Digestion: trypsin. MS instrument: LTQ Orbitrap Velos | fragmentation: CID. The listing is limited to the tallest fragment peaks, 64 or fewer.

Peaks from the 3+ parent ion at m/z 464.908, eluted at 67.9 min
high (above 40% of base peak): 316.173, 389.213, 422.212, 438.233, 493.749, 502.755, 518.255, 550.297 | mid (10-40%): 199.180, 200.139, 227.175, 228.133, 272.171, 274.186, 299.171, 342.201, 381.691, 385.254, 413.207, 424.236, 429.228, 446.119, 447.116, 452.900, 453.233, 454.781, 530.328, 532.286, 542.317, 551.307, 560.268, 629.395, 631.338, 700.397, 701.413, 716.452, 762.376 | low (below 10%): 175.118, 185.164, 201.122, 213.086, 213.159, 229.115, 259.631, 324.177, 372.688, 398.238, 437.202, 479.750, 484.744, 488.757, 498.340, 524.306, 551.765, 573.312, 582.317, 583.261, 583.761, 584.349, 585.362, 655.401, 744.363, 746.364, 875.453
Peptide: EHLGLPDLEDVR
Posterior probability: 0.99
Modifications: none; Measured neutral mass: 1391.702 Da; Order not shown by the fragments: E1-L5
Interpreted peaks:
175.118 y1
201.122 int DL-CO
213.086 int PD
229.115 int DL
259.631 y4++
274.186 y2
316.173 y5++
324.177 b6++
372.688 b7-H2O++
381.691 b7++
389.213 y3
413.207 y7-H2O++
422.212 y7++
429.228 b8-H2O++
438.233 b8++
493.749 b9-H2O++
502.755 b9++
518.255 y4
532.286 b5-H2O
550.297 b5
560.268 b10++
631.338 y5
744.363 b7-H2O
746.364 y6
762.376 b7
875.453 b8